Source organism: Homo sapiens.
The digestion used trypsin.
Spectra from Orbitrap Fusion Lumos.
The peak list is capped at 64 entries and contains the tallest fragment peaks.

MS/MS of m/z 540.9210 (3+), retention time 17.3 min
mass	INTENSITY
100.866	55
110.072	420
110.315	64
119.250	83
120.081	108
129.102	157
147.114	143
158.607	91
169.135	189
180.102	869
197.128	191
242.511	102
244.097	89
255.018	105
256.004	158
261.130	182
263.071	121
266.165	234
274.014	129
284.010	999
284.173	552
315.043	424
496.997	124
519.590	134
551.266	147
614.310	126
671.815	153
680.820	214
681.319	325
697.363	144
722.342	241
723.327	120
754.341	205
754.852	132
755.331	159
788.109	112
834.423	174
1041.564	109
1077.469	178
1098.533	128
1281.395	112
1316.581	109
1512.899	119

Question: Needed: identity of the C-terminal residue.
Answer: Lysine, written K.

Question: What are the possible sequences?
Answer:
  LM(+15.99)DFTYHANIDHK (0.99)

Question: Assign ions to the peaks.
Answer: 147.114 is y1 | 284.173 is y2 | 697.363 is y6 | 834.423 is y7 | 1098.533 is y9 | 680.820 is y11 2+ | 754.341 is y12 2+ | 261.130 is b2 | 129.102 is y1-H2O | 266.165 is y2-H2O | 614.310 is y10-H2O 2+ | 671.815 is y11-H2O 2+ | 722.342 is y12-CH4SO 2+ | 197.128 is b2-CH4SO | 519.590 is prec-CH4SO 3+ | 110.072 is imm. H | 120.081 is imm. F | 681.319 is y11 2+ iso1

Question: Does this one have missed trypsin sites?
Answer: Missed sites: 0.

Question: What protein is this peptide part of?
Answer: Zinc finger CCCH domain-containing protein 7A (ZC3H7A, Q8IWR0), residues 457 to 469.

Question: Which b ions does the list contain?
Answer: b2.